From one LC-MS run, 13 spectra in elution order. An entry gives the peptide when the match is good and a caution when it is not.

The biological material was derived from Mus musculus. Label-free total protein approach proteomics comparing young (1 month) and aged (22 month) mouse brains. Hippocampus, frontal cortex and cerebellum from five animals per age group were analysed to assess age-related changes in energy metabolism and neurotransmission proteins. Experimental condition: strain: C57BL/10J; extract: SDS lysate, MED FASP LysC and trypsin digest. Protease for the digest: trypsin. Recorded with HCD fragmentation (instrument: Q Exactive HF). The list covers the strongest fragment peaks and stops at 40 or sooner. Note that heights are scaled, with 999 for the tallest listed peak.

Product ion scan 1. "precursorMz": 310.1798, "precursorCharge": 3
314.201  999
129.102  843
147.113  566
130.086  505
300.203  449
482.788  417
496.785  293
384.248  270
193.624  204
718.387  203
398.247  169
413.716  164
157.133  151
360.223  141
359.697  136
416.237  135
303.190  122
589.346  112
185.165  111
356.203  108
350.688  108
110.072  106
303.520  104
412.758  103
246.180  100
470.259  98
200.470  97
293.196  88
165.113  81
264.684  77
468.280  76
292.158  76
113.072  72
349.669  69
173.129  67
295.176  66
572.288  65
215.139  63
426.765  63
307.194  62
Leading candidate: unknown

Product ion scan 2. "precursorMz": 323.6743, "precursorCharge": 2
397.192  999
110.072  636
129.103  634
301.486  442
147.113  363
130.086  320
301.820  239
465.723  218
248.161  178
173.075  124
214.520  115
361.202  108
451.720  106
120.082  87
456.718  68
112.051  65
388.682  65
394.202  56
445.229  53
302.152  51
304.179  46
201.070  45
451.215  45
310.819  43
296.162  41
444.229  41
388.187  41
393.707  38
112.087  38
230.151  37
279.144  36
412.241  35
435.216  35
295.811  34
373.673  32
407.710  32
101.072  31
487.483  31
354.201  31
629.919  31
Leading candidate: DAVITGA
Match probability: 20%
Other contenders: DAVLTGA - 20%
Labelled peaks under the best match:
361.20	y4

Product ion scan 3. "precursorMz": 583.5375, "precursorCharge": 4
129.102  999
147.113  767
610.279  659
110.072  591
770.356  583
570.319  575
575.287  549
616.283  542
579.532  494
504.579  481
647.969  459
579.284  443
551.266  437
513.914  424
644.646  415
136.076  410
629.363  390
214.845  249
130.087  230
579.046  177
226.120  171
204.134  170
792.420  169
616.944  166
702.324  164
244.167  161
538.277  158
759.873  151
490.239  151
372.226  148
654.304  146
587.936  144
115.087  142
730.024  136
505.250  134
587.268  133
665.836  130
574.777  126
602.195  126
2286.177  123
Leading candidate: unknown

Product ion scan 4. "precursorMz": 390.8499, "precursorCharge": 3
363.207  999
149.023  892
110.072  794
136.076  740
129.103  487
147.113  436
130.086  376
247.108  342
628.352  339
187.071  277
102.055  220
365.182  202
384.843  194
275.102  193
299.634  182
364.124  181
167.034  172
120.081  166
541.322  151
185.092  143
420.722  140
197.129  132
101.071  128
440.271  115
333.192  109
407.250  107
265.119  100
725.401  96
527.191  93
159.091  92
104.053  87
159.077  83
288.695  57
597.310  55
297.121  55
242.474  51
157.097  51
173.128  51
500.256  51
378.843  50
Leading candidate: EDHYVGHWK
Match probability: 50%
Labelled peaks:
110.07	imm H
136.08	imm Y
129.10	y1-H2O
147.11	y1
130.09	y1-NH3
102.06	a1
384.84	precursor-H2O+++
364.12	b3-H2O
333.19	y2
527.19	b4-H2O
159.09	imm W

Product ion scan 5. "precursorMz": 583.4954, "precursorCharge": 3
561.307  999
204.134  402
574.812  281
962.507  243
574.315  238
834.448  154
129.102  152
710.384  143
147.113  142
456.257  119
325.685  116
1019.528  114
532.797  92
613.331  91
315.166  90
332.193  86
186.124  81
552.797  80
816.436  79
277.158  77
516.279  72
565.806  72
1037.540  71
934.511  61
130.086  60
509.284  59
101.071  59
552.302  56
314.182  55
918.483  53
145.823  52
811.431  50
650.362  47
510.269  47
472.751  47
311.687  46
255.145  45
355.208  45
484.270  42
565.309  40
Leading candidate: unknown

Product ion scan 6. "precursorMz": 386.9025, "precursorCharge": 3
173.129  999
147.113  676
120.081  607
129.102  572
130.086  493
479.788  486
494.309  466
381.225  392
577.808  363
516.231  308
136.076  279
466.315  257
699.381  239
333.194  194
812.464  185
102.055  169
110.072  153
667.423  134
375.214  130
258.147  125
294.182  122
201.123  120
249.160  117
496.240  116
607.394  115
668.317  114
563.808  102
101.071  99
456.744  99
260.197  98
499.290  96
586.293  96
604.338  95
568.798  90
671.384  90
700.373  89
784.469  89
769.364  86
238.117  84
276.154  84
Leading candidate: unassigned

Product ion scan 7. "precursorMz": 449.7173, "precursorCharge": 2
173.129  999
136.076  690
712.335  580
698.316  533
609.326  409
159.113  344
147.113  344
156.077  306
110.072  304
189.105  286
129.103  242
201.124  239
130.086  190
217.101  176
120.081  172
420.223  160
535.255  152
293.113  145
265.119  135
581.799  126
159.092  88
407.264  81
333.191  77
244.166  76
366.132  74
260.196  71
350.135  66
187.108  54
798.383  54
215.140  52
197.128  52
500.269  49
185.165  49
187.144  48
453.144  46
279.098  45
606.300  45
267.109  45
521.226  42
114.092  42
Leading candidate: SLYDSWK
Match probability: 90%
Formula: C42H59N9O13; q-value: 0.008; Protein's organism: Mus musculus; Order taken from the database: S1-L2
Labelled peaks:
173.13	a2
136.08	imm Y
698.32	y5
147.11	y1
129.10	y1-H2O
201.12	b2
130.09	y1-NH3
420.22	y3
535.26	y4
159.09	imm W
333.19	y2
366.13	YDS internal
279.10	YD internal

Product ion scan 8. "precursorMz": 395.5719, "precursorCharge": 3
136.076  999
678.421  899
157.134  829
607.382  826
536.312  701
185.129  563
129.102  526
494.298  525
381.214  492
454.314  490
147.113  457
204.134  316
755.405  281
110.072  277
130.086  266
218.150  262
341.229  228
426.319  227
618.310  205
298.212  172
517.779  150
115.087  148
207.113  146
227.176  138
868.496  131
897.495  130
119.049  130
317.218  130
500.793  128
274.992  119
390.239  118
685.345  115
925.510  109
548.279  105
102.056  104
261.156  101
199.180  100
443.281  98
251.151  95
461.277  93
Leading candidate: IADRLGLELGK
Match probability: 95%
Formula: C52H93N15O16; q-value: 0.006; Order taken from the database: R4-E8
Labelled peaks:
157.13	a2
536.31	y10++
185.13	b2
129.10	y1-H2O
147.11	y1
204.13	y2
130.09	y1-NH3
868.50	b8
317.22	y3
500.79	y9++
102.06	imm E
443.28	y8++

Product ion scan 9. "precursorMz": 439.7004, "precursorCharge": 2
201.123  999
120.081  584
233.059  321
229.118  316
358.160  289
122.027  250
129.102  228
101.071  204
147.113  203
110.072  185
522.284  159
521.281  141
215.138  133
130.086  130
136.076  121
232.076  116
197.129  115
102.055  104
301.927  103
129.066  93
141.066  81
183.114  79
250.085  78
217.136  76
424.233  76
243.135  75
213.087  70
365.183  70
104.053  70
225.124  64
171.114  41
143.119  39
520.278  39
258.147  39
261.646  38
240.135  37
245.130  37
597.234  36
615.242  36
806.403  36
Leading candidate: DLELGTQC
Match probability: 45%
Labelled peaks:
201.12	a2
233.06	y2-NH3
229.12	b2
358.16	b3
122.03	y1
101.07	imm Q
232.08	y2-H2O
102.06	imm E
250.09	y2

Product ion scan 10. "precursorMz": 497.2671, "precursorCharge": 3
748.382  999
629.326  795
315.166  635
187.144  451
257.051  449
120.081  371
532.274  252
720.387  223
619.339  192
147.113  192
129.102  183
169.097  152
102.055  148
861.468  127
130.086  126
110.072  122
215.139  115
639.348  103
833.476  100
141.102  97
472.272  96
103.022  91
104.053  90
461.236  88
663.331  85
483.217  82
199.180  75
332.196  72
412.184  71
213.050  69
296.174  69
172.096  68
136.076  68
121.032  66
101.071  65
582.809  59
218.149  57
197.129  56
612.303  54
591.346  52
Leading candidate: none found

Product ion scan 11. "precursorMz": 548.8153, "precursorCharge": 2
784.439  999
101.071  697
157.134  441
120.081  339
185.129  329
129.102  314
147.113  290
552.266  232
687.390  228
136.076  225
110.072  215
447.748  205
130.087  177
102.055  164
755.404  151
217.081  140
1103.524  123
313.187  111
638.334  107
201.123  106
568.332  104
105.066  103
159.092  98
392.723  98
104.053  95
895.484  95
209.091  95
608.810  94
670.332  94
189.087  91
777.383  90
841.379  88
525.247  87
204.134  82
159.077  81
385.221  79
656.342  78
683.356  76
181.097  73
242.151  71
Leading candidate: ALQPPCNLLK
Match probability: 75%
Labelled peaks:
784.44	y7
101.07	imm Q
157.13	a2
185.13	b2
129.10	y1-H2O
147.11	y1
687.39	y6
130.09	y1-NH3
313.19	b3
638.33	PPCNLL internal
392.72	y7++
525.25	PPCNL internal

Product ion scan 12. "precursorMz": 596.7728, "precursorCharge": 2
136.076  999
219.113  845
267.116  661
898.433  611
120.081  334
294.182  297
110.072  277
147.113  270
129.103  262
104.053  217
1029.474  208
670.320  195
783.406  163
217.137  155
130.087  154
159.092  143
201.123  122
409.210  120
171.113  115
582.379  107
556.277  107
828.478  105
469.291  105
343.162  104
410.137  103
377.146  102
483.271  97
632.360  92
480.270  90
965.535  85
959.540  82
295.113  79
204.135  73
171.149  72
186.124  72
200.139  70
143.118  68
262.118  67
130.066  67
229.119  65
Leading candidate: YMDINFDFK
Match probability: 99%
Formula: C56H77N11O16S; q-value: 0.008; Order taken from the database: none
Labelled peaks:
136.08	imm Y
267.12	a2
898.43	y7
120.08	imm F
294.18	y2
147.11	y1
129.10	y1-H2O
104.05	imm M
1029.47	y8
670.32	y5
783.41	y6
130.09	y1-NH3
201.12	DI-CO internal
409.21	y3
556.28	y4
343.16	DIN internal
410.14	b3
377.15	NFD internal
295.11	b2
262.12	NF internal
229.12	DI internal

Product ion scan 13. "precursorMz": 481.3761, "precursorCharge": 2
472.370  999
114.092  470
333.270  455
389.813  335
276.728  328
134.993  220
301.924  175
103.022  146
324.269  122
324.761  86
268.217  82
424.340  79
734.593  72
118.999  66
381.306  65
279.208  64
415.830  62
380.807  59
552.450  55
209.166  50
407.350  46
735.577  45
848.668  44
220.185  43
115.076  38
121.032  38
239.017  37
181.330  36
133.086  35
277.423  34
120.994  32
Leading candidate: none found